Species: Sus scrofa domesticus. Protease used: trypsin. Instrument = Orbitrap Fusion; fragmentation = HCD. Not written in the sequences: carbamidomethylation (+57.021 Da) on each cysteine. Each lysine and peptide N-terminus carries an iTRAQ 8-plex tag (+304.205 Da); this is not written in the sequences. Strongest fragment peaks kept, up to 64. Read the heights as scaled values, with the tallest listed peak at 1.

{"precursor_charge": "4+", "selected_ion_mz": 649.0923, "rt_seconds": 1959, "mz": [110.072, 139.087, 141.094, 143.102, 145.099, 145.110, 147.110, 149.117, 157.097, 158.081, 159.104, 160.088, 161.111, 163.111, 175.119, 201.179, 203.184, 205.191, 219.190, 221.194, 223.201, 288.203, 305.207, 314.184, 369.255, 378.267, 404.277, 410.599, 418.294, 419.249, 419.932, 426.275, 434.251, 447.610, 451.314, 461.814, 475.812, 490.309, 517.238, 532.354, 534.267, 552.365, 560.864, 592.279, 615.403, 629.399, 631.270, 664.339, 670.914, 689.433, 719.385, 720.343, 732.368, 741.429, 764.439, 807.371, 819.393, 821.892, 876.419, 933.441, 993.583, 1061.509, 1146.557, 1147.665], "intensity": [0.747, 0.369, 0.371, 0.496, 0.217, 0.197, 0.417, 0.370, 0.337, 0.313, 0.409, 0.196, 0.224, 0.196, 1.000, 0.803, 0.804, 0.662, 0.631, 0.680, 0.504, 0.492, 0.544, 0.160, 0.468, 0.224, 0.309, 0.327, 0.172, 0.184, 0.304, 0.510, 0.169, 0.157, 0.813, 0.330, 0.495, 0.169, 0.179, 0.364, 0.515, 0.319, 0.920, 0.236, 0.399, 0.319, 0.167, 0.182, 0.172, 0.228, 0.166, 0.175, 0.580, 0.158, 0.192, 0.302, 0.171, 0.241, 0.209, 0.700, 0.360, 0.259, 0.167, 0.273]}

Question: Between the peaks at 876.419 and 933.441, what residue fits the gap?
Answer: Here the gap is 57.022, a match for glycine (G) with its residue mass of 57.021.

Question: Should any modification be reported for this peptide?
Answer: Yes, the peptide has oxidation on M7.

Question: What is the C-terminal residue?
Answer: Arginine [R].

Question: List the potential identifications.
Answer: KNVLGHM(+15.99)QQGGSPTPFDR
Confidence: confident
Next best: none

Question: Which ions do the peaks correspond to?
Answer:
175.119 → y1 +R
534.267 → y4 +PFD
732.368 → y6 +PT
819.393 → y7 +S
876.419 → y8 +G
933.441 → y9 +G
1061.509 → y10 +Q
369.255 → b1 2+ +K
426.275 → b2 2+ +N
475.812 → b3 2+ +V
532.354 → b4 2+ +L
560.864 → b5 2+ +G
629.399 → b6 2+ +H
419.932 → b6 3+
517.238 → y4-NH3
552.365 → b5-NH3 2+
110.072 → immonium H

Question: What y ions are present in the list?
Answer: y1, y4, y6, y7, y8, y9 and y10.

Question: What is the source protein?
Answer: ATP-dependent 6-phosphofructokinase (A0A480SJI7), residues 683 to 700 (not unique: other genes encoding it, 3).

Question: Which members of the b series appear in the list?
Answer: b1, b2, b3, b4, b5 and b6.